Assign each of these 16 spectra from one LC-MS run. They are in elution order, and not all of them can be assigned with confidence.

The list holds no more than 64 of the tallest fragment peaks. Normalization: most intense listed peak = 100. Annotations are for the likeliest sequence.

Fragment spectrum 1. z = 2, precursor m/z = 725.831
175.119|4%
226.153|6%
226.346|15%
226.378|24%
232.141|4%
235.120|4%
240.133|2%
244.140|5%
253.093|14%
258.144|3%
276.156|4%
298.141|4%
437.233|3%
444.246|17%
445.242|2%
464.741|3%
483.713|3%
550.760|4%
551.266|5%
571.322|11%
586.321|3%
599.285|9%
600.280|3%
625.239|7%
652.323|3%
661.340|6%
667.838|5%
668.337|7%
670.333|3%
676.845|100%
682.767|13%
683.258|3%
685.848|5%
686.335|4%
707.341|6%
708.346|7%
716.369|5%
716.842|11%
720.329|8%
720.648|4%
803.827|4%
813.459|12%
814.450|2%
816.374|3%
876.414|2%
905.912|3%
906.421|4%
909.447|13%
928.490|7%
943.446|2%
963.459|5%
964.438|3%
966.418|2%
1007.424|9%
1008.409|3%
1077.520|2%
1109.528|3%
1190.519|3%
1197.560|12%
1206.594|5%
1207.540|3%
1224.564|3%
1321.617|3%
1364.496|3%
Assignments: y1 at 175.119 | b2 at 253.093 | y10^2 at 550.760 | y10^2 M+1 at 551.266 | y6 at 586.321 | y11^2 at 599.285 | y8 at 816.374 | y9 at 963.459 | y11 at 1197.560
Proposed peptides:
- HDPHFDDTPAAAR isolated at M+1 (confidence 85%)

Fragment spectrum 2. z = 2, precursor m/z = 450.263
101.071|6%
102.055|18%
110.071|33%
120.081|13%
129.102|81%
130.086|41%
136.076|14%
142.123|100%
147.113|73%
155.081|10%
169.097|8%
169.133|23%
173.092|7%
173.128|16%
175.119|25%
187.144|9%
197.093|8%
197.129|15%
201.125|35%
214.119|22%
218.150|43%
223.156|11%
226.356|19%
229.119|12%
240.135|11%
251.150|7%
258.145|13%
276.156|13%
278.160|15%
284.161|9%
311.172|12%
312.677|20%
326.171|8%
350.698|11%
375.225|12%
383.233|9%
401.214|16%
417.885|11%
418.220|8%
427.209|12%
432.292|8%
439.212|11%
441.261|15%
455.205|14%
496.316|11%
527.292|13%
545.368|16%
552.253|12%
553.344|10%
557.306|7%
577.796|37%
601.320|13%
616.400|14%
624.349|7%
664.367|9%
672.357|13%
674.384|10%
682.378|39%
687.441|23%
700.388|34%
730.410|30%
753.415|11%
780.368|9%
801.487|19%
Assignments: no assignments
Proposed peptides: no reliable match

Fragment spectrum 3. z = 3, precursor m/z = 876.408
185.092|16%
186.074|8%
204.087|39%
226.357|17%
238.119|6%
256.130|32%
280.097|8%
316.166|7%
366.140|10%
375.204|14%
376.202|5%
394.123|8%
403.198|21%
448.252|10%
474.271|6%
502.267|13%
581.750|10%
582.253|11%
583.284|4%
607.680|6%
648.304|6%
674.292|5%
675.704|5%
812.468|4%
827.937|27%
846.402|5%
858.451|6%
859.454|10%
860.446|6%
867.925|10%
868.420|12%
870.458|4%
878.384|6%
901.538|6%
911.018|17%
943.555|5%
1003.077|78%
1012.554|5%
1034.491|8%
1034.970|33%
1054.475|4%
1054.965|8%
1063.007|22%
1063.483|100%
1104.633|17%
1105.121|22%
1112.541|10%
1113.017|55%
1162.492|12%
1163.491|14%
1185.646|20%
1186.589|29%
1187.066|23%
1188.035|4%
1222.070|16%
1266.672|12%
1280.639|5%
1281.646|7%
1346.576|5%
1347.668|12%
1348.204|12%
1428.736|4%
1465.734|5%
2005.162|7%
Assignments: b2 at 185.092 | b3-18 at 238.119 | b3 at 256.130 | internal PAF at 316.166 | a4 at 375.204 | b4 at 403.198 | a5 at 474.271 | b5 at 502.267 | y11^2 at 581.750 | y11^2 M+1 at 582.253 | y7 at 648.304 | y20^2 at 1034.970 | y21-18^2 at 1054.475 | y21-17^2 at 1054.965 | y21^2 at 1063.483 | y22^2 at 1113.017 | y11 at 1162.492 | y11 M+1 at 1163.491 | y24^2 at 1222.070 | b13 at 1281.646 | y13 at 1346.576 | b15 at 1465.734
Proposed peptides:
- SPAFVGPGRPGEQ(deam)PSPC(cam)QEGSQGGSR (confidence 60%)
- SPAFVGPGRPGEQPSPC(cam)Q(deam)EGSQGGSR (confidence 5%)
The doubt is over which residue is modified.

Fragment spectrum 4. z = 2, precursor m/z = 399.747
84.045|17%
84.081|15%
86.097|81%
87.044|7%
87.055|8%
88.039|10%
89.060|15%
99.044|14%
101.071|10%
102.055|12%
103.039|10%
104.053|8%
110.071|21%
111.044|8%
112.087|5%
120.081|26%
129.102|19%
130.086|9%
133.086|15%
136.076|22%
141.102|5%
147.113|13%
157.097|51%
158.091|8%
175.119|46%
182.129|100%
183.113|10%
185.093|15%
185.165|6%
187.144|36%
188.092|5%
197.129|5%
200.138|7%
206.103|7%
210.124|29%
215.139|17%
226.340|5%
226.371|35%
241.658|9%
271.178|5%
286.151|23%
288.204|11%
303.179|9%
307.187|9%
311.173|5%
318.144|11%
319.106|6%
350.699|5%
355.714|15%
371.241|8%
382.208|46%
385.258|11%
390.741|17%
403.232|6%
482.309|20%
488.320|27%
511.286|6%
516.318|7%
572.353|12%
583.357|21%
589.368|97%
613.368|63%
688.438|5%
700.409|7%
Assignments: no assignments
Proposed peptides: not identified

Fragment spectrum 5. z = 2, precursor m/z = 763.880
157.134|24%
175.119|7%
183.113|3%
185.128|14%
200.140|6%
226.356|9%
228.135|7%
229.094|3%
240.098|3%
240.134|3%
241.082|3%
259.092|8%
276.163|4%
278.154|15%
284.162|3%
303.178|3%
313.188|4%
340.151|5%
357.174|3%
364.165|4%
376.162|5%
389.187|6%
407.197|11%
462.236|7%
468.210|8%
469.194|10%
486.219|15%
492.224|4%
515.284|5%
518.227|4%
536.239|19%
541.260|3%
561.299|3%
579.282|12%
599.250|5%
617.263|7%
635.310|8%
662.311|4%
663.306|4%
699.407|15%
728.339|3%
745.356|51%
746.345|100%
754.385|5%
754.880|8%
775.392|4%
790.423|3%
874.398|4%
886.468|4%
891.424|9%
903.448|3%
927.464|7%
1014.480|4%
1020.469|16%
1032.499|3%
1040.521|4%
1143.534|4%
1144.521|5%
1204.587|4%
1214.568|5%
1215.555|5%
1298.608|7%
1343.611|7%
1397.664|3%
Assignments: a2 at 157.134 | y1 at 175.119 | b2 at 185.128 | y2 at 276.163 | b3 at 313.188 | y5 at 662.311 | y11-17^2 at 663.306 | parent-18^2 at 754.880 | y6 at 775.392 | y7 at 903.448 | y8-18 at 1014.480 | y8 at 1032.499 | y9 at 1143.534 | y10 at 1214.568
Proposed peptides:
- LAQAE(-h2o)EQLEQETR (confidence 70%)
- LAQAEE(-h2o)QLEQETR (confidence 5%)
The doubt is over which residue is modified.

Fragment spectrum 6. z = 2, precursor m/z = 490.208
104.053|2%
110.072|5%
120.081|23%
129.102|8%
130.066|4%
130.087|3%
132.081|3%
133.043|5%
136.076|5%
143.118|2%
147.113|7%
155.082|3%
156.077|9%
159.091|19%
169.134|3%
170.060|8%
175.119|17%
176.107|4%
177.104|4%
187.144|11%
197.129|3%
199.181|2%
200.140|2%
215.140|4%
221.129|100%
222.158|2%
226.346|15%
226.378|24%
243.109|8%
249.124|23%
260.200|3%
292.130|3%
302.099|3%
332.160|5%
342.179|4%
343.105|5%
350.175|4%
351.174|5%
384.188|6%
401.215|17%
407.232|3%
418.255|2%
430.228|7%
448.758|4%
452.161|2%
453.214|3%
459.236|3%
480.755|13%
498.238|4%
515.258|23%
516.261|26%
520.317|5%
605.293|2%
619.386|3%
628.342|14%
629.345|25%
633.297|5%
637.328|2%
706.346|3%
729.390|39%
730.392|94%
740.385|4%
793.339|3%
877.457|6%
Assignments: imm. H at 110.072 | imm. C(cam) at 133.043 | imm. Y at 136.076 | y1 at 156.077 | imm. W at 159.091 | y2 at 243.109 | y3 at 342.179 | y4-17 at 453.214 | y5 at 633.297 | y6 at 793.339
Proposed peptides:
- WC(cam)YQVSH (confidence 75%)

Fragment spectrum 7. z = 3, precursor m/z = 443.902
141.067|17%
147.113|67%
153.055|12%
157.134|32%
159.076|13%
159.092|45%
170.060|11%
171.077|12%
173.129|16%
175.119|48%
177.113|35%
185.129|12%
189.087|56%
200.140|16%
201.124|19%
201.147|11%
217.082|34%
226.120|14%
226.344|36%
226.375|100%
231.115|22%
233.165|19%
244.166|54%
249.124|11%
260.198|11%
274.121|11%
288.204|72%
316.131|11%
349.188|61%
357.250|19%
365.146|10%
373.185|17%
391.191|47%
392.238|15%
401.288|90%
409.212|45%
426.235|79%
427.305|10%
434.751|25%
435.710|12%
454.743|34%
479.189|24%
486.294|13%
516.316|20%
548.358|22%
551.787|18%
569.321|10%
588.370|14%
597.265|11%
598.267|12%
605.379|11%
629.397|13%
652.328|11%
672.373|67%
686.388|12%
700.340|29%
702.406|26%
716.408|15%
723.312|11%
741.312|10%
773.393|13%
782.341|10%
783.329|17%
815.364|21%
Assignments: y1 at 175.119 | a2 at 200.140 | y3^2 at 201.147 | y2 at 288.204 | y3 at 401.288 | y4 at 548.358 | y9^2 at 551.787 | b5-17 at 597.265 | y5 at 605.379 | y6 at 716.408 | b7 at 782.341
Proposed peptides:
- NIRDDE(-h2o)GFIIR (confidence 60%)
- NIRDD(-h2o)EGFIIR (confidence 15%)
- NIRD(-h2o)DEGFIIR (confidence 15%)
The doubt is over which residue is modified.

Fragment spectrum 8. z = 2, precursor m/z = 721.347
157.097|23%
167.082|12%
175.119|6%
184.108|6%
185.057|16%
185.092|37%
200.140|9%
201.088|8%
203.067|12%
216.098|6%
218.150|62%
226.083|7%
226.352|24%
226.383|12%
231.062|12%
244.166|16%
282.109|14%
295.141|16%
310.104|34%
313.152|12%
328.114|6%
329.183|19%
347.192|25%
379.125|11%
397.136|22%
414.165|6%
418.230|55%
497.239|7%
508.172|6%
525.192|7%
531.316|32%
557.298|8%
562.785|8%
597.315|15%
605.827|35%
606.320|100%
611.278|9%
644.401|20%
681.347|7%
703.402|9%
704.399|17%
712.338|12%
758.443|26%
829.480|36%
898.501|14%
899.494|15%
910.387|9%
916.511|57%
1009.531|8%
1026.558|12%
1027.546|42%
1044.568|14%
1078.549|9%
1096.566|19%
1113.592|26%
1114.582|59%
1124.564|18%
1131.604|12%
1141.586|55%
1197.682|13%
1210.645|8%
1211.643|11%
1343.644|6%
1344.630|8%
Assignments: internal PS-28 at 157.097 | internal PS-18 at 167.082 | internal PS at 185.092 | y2-18 at 200.140 | internal AE at 201.088 | a2 at 203.067 | y2 at 218.150 | b2 at 231.062 | b3-18 at 310.104 | b3 at 328.114 | y3-18 at 329.183 | y3 at 347.192 | b4-18 at 397.136 | y4 at 418.230 | b5-18 at 508.172 | y5 at 531.316 | y12-18^2 at 597.315 | y12^2 at 606.320 | y6 at 644.401 | parent-18^2 at 712.338 | y7 at 758.443 | y8 at 829.480 | y9-18 at 898.501 | y9-17 at 899.494 | y9 at 916.511 | y10-18 at 1009.531 | y10 at 1027.546 | y11-18 at 1096.566 | y11 at 1114.582
Proposed peptides:
- DDPSQ(-nh3)SANLLAEAK (confidence 75%)

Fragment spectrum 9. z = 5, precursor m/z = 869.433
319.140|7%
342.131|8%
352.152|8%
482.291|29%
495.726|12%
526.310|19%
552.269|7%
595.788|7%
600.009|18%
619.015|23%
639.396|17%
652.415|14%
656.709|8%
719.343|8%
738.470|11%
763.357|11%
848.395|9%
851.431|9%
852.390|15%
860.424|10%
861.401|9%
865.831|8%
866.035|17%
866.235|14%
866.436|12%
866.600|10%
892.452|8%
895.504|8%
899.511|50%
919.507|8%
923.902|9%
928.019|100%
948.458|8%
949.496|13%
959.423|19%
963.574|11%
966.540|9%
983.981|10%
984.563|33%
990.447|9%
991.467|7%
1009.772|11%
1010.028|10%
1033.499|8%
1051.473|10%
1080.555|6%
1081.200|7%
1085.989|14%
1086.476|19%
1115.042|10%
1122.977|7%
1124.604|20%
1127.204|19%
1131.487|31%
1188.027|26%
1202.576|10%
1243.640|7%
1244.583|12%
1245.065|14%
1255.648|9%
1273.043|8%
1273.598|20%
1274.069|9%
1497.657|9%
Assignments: y8^2 at 482.291 | b8^2 at 495.726 | y4 at 526.310 | b9^2 at 552.269 | b10^2 at 595.788 | y15^3 at 600.009 | y16^3 at 619.015 | y5 at 639.396 | y17^3 at 656.709 | y6 at 738.470 | b7 at 861.401 | parent-17^5 at 865.831 | parent-17^5 M+1 at 866.035 | parent-17^5 M+2 at 866.235 | parent-17^5 M+3 at 866.436 | y15^2 at 899.511 | y16-17^2 at 919.507 | b15^2 at 923.902 | y16^2 at 928.019 | b16^2 at 959.423 | y8 at 963.574 | y17^2 at 984.563 | b8 at 990.447 | b18^2 at 1051.473 | y28^3 at 1080.555 | b19-17^2 at 1122.977 | b29^3 at 1127.204 | b19^2 at 1131.487 | b20^2 at 1188.027 | b21^2 at 1244.583 | b12 at 1497.657
Proposed peptides:
- C(cam)FTRPQAEISFC(cam)PHDAPSC(cam)LLGPQNRPLEPQVLHTLR isolated at M+1 (confidence 90%)

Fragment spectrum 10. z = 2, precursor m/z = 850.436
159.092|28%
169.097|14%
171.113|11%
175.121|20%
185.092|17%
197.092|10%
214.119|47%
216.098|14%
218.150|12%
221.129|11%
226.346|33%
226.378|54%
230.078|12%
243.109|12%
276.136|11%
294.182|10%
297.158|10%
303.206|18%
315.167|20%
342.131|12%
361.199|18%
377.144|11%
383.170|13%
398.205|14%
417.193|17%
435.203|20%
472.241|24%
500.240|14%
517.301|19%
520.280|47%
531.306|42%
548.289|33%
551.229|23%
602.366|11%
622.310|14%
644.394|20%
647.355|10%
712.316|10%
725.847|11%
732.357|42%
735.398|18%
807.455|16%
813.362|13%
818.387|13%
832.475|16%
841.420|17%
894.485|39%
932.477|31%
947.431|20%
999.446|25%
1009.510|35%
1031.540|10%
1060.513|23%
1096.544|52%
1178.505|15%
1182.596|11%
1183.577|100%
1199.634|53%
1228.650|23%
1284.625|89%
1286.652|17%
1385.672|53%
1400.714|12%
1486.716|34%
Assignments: b2 at 171.113 | y2 at 294.182 | b5 at 500.240 | y4 at 520.280 | y6 at 732.357 | parent-17^2 at 841.420 | y8 at 932.477 | y9 at 1031.540 | y11-17 at 1182.596 | y11 at 1199.634 | y12 at 1286.652 | y13 at 1400.714
Proposed peptides:
- GLQNSPAVSLPDPEFK isolated at M+1 (confidence 95%)

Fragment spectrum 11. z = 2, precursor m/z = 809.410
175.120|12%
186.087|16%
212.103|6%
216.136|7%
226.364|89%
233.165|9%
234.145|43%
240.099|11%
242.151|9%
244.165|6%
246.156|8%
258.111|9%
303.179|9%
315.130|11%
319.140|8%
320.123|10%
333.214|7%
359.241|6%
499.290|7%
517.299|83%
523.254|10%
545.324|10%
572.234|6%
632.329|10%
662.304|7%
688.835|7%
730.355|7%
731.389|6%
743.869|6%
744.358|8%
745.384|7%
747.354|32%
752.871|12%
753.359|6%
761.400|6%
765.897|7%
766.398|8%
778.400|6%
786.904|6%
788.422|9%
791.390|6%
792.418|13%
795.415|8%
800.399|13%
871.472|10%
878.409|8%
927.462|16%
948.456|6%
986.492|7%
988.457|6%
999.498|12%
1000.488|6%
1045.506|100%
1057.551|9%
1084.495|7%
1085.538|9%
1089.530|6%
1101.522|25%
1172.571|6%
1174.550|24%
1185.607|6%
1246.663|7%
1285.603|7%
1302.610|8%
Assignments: y2-18 at 216.136 | y2 at 234.145 | b3 at 319.140 | y3 at 333.214 | y5-18 at 499.290 | y5 at 517.299 | y6 at 632.329 | y14-17^2 at 743.869 | y7 at 747.354 | parent-18^2 at 800.399 | b8 at 871.472 | b9 at 986.492 | y10-18 at 1057.551 | b10-17 at 1084.495 | b10 at 1101.522 | b12 at 1285.603
Proposed peptides:
- NGFIQ(-nh3)SLKDDPSVSK (confidence 20%)
- N(-nh3)GFIQSLKDDPSVSK (confidence 15%)
The doubt is over which residue is modified.

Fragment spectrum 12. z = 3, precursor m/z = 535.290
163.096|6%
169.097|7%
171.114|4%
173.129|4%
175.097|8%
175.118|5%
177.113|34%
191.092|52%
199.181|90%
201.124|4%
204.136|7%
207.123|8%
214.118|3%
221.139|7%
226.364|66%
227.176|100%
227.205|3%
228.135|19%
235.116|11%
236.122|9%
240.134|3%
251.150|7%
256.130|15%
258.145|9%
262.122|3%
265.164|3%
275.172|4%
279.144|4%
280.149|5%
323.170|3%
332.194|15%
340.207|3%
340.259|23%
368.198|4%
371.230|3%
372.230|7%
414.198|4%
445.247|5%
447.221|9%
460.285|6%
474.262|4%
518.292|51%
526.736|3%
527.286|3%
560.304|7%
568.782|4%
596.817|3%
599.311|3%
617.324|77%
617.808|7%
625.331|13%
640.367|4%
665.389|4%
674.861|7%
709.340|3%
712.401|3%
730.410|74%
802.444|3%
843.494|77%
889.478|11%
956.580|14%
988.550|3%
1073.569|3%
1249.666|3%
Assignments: a3 at 228.135 | b3 at 256.130 | y2-18 at 258.145 | y3-18 at 371.230 | y7^2 at 445.247 | y10^2 at 596.817 | b12-18^2 at 599.311 | y11^2 at 625.331 | y5 at 665.389 | y12^2 at 674.861 | y6 at 802.444 | y7 at 889.478 | y8 at 988.550 | y11 at 1249.666
Proposed peptides:
- S(-h2o)SVVGGFVSHYLLEK (confidence 20%)
- SS(-h2o)VVGGFVSHYLLEK (confidence 20%)
The doubt is over which residue is modified.

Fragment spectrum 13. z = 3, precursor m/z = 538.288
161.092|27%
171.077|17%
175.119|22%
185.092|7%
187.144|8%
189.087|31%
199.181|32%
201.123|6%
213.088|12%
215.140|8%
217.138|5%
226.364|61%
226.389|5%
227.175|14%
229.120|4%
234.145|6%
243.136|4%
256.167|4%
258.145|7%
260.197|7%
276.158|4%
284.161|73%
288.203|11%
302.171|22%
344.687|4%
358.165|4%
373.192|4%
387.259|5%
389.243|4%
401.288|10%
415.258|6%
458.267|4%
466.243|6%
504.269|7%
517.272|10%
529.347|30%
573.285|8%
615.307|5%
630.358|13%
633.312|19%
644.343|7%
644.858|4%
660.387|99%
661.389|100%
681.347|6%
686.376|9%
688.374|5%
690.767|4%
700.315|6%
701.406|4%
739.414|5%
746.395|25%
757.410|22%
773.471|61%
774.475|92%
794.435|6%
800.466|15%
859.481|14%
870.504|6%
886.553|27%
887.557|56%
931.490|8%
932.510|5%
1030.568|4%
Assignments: a2 at 185.092 | b2 at 213.088 | y2 at 260.197 | y3 at 389.243 | y7^2 at 466.243 | y11^2 at 644.343 | y5 at 681.347 | y6 at 794.435 | y7 at 931.490 | b9 at 932.510 | y8 at 1030.568
Proposed peptides:
- PDLTGVVHIYEELK (confidence 70%)

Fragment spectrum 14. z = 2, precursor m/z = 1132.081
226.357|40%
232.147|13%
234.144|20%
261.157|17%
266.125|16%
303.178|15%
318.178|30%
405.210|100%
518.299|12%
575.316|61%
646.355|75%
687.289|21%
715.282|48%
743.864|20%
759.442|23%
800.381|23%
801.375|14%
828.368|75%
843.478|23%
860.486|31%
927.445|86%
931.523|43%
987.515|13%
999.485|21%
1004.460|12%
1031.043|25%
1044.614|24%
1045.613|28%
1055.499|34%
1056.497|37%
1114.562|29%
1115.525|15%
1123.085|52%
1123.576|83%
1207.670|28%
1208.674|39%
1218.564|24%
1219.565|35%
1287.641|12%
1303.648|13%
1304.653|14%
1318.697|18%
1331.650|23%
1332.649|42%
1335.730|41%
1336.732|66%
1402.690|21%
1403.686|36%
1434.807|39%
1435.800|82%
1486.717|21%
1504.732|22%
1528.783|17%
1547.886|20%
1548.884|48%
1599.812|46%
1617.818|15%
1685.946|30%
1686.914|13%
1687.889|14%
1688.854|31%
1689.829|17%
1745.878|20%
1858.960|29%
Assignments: y2 at 261.157 | y3 at 318.178 | y4 at 405.210 | y5 at 518.299 | y6 at 575.316 | y7 at 646.355 | b6 at 715.282 | b13-18^2 at 743.864 | y8 at 759.442 | b14-18^2 at 800.381 | b7 at 828.368 | y16^2 at 843.478 | y9 at 860.486 | b8 at 927.445 | y10 at 931.523 | y18^2 at 987.515 | y19^2 at 1031.043 | y11 at 1044.614 | y11 M+1 at 1045.613 | b9 at 1056.497 | parent-18^2 at 1123.085 | parent-17^2 at 1123.576 | y12 at 1207.670 | y12 M+1 at 1208.674 | b10 at 1219.565 | a11 at 1304.653 | y13-18 at 1318.697 | b11 at 1332.649 | y13 at 1336.732 | b12 at 1403.686 | y14 at 1435.800 | b13-18 at 1486.717 | b13 at 1504.732 | y15 at 1548.884 | b14-18 at 1599.812 | b14 at 1617.818 | y16 at 1685.946 | b15 at 1688.854 | b16 at 1745.878 | b17 at 1858.960
Proposed peptides:
- TTSC(cam)QHLVQ(deam)YLATIAGISGNK (confidence 95%)

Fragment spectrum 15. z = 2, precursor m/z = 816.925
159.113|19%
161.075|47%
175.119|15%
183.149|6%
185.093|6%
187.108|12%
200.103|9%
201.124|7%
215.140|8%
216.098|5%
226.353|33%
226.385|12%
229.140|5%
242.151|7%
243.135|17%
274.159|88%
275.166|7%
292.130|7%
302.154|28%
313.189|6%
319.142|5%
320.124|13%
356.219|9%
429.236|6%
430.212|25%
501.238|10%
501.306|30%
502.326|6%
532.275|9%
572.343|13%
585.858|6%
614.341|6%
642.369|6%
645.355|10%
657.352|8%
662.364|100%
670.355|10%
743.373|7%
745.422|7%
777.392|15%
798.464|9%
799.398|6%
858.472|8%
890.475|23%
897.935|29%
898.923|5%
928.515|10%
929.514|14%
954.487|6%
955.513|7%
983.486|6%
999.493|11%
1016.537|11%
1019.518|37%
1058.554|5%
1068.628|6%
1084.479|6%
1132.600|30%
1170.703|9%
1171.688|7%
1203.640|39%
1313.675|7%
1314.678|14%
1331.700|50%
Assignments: a1 at 161.075 | y1 at 175.119 | internal QA at 200.103 | internal LE-28 at 215.140 | internal IQ at 242.151 | internal LE at 243.135 | a2 at 274.159 | b2 at 302.154 | internal IQA at 313.189 | internal LEL at 356.219 | b3 at 430.212 | b5 at 614.341 | y11-18^2 at 657.352 | y5 at 662.364 | b6 at 743.373 | y6 at 777.392 | y7 at 890.475 | y8 at 1019.518 | y9 at 1132.600 | y10 at 1203.640 | y11-17 at 1314.678 | y11 at 1331.700
Proposed peptides:
- (cam)-MIQALELDPNLYR (confidence 50%)
- M(cam)IQALELDPNLYR (confidence 15%)
The doubt is over which residue is modified.

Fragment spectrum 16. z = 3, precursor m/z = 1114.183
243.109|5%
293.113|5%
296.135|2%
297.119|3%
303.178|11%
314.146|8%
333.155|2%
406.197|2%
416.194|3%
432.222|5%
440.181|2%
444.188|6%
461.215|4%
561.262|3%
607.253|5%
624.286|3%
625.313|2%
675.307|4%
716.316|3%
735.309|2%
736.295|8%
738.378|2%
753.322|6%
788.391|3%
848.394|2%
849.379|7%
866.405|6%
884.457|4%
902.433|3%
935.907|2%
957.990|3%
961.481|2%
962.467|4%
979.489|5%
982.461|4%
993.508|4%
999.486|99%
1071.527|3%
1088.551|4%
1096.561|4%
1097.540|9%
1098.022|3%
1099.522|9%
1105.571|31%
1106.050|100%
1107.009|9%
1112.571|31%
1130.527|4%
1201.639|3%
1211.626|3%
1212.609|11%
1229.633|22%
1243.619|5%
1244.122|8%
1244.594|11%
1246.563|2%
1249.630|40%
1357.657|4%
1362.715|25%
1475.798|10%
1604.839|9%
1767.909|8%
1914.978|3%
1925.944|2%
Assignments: y2 at 303.178 | internal QNA at 314.146 | internal NAF at 333.155 | internal YEI at 406.197 | y3 at 432.222 | internal FYE at 440.181 | internal QNAF at 461.215 | y4 at 561.262 | y5 at 675.307 | b12^2 at 716.316 | y6 at 788.391 | y7 at 902.433 | b15^2 at 935.907 | y8-17 at 982.461 | y8 at 999.486 | y9 at 1130.527 | y11 at 1357.657
Proposed peptides:
- (cam)-ADNNFNKEQQNAFYEILNMPNLNEEQR (confidence 50%)
- ADNNFNK(cam)EQQNAFYEILNMPNLNEEQR (confidence 15%)
- ADNNFNKE(cam)QQNAFYEILNMPNLNEEQR (confidence 5%)
The doubt is over which residue is modified.

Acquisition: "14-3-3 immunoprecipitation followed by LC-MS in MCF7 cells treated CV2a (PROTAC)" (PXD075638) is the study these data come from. Organism: Homo sapiens. The sample: strain: MCF7; material: cells; extract: pan-14-3-3 immunoprecipitation. Protease for the digest: trypsin. Precursors were fragmented using HCD; instrument: Orbitrap Exploris 480.